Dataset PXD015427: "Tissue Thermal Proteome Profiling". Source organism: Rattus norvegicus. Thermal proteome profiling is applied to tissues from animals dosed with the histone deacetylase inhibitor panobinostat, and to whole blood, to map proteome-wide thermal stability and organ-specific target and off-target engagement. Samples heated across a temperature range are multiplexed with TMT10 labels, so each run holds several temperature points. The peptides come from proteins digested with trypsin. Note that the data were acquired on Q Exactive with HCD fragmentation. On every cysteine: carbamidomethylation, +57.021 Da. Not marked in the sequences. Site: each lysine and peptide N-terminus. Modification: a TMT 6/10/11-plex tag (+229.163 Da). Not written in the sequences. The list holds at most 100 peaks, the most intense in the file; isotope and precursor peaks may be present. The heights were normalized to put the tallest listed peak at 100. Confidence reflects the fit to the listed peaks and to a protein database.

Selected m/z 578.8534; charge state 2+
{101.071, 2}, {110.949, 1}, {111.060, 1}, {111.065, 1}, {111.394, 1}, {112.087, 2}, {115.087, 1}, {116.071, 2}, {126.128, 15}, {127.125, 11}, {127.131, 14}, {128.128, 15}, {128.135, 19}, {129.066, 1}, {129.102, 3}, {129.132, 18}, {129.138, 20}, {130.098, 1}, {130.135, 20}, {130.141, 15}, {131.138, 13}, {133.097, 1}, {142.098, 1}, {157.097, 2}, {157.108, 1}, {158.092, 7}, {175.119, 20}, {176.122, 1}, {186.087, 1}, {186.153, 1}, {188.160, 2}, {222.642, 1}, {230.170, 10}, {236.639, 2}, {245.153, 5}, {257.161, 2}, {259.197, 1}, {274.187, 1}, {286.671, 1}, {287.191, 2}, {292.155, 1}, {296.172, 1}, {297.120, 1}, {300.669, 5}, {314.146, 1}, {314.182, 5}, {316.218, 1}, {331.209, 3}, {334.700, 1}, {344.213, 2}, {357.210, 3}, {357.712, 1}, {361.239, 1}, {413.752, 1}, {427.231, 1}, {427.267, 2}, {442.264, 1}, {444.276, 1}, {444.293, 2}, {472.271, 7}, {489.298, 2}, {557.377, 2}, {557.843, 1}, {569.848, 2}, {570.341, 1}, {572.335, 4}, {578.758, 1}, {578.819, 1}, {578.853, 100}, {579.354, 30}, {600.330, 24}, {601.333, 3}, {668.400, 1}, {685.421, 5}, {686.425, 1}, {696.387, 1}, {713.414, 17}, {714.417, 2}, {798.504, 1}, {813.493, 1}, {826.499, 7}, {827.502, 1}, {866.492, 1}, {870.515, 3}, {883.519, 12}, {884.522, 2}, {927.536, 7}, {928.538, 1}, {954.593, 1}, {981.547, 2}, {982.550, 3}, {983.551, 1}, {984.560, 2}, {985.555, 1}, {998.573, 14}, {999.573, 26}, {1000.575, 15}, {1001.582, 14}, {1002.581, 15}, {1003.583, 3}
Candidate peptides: {"GGQQLLGVR": "almost certain, 99%"}
PTMs: only the fixed ones | Chemical formula: C47[13C]4H90N15[15N]O14 | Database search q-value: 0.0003 | From protein: Sialic acid binding Ig like lectin 1 (Siglec1, A0ABK0M248) | Residues: 1120-1128 | Measured neutral mass: 1155.692 Da
Peaks accounted for:
immonium Q	101.071
immonium R-NH3	112.087
tag reporter	126.128
tag reporter	127.125
tag reporter	127.131
tag reporter	128.128
tag reporter	128.135
int(GV-CO)	129.102
tag reporter	129.132
tag reporter	129.138
tag reporter	130.135
tag reporter	130.141
tag reporter	131.138
int(GV)	157.097
y1-H2O	157.108
y1-NH3	158.092
y1	175.119
y1 isotope	176.122
int(GQ)	186.087
tag ion	230.170
y2-NH3	257.161
a1	259.197
y2	274.187
b1	287.191
int(GQQ)	314.146
y3-NH3	314.182
a2	316.218
y3	331.209
b2	344.213
int(GQQL)	427.231
y4-NH3	427.267
a3	444.276
y4	444.293
b3	472.271
y5	557.377
p-H2O 2+	569.848
p-NH3 2+	570.341
a4	572.335
p 2+	578.853
p 2+ isotope	579.354
b4	600.330
b4 isotope	601.333
a5	685.421
a5 isotope	686.425
b5-NH3	696.387
b5	713.414
b5 isotope	714.417
a6	798.504
y7	813.493
b6	826.499
b6 isotope	827.502
b7-NH3	866.492
y8	870.515
b7	883.519
b7 isotope	884.522